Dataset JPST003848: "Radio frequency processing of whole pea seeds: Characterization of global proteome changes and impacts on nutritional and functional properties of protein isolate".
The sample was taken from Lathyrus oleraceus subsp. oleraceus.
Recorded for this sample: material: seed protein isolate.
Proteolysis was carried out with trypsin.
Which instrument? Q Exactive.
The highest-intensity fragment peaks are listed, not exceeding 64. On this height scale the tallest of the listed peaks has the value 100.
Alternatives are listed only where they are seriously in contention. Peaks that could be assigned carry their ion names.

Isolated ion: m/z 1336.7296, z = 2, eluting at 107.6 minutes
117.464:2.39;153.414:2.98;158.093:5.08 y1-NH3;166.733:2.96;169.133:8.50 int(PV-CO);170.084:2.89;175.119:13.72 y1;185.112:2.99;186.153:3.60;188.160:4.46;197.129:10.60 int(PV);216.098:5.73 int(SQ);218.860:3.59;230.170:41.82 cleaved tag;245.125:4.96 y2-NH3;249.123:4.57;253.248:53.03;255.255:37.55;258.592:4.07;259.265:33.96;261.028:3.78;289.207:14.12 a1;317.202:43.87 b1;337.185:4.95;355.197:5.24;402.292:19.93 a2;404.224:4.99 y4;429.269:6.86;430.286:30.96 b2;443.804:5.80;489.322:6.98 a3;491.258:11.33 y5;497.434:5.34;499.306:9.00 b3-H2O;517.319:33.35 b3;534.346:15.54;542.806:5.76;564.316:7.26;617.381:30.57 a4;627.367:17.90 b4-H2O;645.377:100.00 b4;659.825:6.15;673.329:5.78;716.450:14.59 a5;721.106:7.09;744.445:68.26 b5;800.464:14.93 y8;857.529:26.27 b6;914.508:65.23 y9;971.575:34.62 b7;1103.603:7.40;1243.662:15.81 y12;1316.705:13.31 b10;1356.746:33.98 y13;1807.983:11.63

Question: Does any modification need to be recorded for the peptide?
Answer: Yes. Modification entry: a TMT 6/10/11-plex tag on the N-terminus.

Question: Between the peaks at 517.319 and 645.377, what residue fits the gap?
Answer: Subtraction gives 128.058, which matches the residue mass of glutamine (Q) (128.059).

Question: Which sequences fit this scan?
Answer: {"(tmt)-SLSQVLNMVDLLTDNPVLSAASR": "secure"}

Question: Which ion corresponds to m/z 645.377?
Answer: The peak at m/z 645.377 belongs to b4, i.e. the first 4 residues (SLSQ), charge 1+.